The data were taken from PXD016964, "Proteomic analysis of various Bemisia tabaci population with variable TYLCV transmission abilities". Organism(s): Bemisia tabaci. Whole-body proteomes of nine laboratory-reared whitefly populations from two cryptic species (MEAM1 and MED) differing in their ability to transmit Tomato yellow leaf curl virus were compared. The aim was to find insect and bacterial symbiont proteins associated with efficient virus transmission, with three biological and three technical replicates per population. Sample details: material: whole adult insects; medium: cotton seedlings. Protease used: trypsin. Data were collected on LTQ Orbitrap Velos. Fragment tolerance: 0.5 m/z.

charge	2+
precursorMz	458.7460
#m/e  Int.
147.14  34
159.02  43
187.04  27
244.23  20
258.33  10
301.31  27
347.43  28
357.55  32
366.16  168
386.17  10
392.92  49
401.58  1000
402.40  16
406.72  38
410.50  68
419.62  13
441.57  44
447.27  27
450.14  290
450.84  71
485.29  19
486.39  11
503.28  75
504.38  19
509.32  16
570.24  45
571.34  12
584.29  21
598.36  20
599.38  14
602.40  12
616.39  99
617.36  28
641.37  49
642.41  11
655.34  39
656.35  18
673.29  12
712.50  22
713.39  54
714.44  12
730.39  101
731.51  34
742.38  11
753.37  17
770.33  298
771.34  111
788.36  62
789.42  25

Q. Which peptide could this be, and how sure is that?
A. DANLRAEK, 0.99

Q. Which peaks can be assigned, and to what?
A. 147.14: y1, 159.02: a2, 187.04: b2, 366.16: y6++, 401.58: y7++, 503.28: y4, 504.38: y4 M+1, 570.24: b5, 571.34: b5 M+1, 616.39: y5, 617.36: y5 M+1, 641.37: b6, 642.41: b6 M+1, 712.50: y6-H2O, 713.39: y6-NH3, 714.44: y6-NH3 M+1, 730.39: y6, 731.51: y6 M+1, 770.33: b7, 771.34: b7 M+1

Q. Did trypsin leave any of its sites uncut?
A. 1 left uncut: after R5.

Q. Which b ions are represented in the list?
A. b2, b5, b6 and b7.

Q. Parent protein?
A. Tropomyosin-2 isoform X32 (A0A7S5HG24), residues 31 to 38; the same sequence is also encoded elsewhere (other genes: 1).

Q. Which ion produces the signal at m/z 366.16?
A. The signal at m/z 366.16 is annotated y6++: the last 6 residues (NLRAEK), charge 2+.